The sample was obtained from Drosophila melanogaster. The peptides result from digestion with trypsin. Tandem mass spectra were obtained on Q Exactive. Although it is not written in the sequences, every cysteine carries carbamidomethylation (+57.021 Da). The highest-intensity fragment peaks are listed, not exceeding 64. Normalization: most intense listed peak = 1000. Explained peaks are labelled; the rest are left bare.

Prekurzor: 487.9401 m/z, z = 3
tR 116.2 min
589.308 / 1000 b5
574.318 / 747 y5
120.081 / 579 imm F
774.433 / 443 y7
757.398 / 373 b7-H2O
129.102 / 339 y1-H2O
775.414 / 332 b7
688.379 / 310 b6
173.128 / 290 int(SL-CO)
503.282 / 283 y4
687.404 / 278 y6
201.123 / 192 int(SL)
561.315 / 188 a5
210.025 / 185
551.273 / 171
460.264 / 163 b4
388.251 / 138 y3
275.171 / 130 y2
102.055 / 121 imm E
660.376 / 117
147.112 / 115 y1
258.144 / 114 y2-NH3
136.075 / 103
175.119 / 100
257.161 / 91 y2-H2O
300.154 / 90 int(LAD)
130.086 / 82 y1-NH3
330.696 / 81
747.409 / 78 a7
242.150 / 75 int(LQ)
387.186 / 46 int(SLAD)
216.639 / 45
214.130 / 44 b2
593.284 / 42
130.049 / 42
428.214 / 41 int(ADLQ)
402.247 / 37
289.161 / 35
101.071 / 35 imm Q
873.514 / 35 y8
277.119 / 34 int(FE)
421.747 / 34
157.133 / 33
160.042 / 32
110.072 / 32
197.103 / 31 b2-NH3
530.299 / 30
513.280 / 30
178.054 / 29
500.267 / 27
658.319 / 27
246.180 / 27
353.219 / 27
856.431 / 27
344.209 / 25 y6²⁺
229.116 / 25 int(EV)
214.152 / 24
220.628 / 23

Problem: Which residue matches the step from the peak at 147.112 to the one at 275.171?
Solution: The step is 128.059; glutamine (Q) has residue mass 128.059 and matches it.

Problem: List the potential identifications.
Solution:
- GRVFEVSLADLQK - firm, 99%

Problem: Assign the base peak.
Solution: m/z 589.308 is assigned as b5, that is, the first 5 residues (GRVFE), charge 1+.

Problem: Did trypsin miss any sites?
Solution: After R2; 1 in total.

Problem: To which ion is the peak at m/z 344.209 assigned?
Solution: m/z 344.209 is identified as y6²⁺, representing the last 6 residues (LADLQK), charge 2+.